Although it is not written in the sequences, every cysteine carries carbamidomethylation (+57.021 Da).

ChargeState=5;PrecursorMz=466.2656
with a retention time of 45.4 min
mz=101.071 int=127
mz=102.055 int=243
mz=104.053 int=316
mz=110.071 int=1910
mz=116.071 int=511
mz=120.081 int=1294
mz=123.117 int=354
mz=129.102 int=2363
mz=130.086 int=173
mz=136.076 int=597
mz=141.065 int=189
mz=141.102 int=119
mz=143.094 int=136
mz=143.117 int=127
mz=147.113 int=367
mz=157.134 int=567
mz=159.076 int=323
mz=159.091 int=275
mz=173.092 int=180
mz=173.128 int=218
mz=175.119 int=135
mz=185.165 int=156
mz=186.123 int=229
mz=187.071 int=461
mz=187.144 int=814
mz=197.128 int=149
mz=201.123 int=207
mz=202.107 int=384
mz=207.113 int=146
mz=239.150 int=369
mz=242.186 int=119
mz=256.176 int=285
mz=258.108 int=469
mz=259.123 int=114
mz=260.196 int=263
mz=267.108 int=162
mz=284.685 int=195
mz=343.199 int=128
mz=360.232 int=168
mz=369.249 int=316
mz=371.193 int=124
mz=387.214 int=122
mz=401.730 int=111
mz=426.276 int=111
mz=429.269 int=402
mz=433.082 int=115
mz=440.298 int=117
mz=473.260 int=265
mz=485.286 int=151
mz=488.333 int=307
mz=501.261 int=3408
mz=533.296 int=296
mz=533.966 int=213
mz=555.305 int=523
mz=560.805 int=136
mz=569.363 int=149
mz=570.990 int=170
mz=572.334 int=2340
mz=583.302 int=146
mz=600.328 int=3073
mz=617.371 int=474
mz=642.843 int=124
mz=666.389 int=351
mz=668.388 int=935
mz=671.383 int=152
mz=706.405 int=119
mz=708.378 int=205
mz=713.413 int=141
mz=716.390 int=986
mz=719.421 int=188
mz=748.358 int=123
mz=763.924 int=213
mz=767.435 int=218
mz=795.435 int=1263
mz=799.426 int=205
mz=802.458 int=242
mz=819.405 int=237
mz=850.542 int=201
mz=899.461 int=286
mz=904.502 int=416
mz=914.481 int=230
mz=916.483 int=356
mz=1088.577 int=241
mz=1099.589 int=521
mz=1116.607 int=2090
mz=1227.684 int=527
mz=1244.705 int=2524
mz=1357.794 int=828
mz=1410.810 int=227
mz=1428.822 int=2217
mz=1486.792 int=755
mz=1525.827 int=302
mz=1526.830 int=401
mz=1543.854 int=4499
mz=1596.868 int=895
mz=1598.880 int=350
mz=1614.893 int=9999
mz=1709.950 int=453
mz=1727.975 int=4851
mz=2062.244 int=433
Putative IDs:
1) VRMNVLADALKSINNAEKRGK (prob. 99%)
Chemical formula: C98H175N33O30S
Theoretical neutral mass: 2326.2903 Da
Error: +0.6 ppm
Matched intensity: 75%
Bonds covered: 16 of 20
From protein: Small ribosomal subunit protein uS8 (Rps15a, P62245)
Location: 2-22
Species: Mus musculus
Order not shown by the fragments: V1-R2, S12-I13, N15-A16, R19-G20
Annotated peaks: 102.055 -> E immonium, 104.053 -> M immonium, 120.081 -> b2-NH3²⁺, 129.102 -> y1-H2O, 130.086 -> y1-NH3, 147.113 -> y1, 159.076 -> internal AD-CO, 173.128 -> internal SI-CO, 186.123 -> y2-H2O, 187.071 -> internal AD, 201.123 -> internal SI, 239.150 -> b2-NH3, 242.186 -> internal LK, 256.176 -> b2, 258.108 -> internal ADA, 360.232 -> y3, 371.193 -> internal LADA, 387.214 -> b3, 401.730 -> y7²⁺, 485.286 -> internal AEKR, 488.333 -> y4, 501.261 -> b4, 533.296 -> b10-H2O²⁺, 570.990 -> b16³⁺, 572.334 -> a5, 583.302 -> b5-NH3, 600.328 -> b5, 617.371 -> y5, 671.383 -> y6-NH3, 706.405 -> b13²⁺, 713.413 -> b6, 763.924 -> y14-NH3²⁺, 767.435 -> b7-NH3, 799.426 -> y15-NH3²⁺, 802.458 -> y7, 899.461 -> b8, 916.483 -> y8, 1099.589 -> y10-NH3, 1116.607 -> y10, 1227.684 -> y11-NH3, 1244.705 -> y11, 1357.794 -> y12, 1410.810 -> y13-H2O, 1428.822 -> y13, 1525.827 -> b14, 1526.830 -> y14-NH3, 1543.854 -> y14, 1596.868 -> y15-H2O, 1614.893 -> y15, 1709.950 -> y16-H2O, 1727.975 -> y16

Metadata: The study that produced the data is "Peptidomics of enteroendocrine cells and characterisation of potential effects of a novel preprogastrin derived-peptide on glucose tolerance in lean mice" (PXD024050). Organism: Mus musculus. The peptides were measured without protease digestion. What were the spectra measured on? Q Exactive.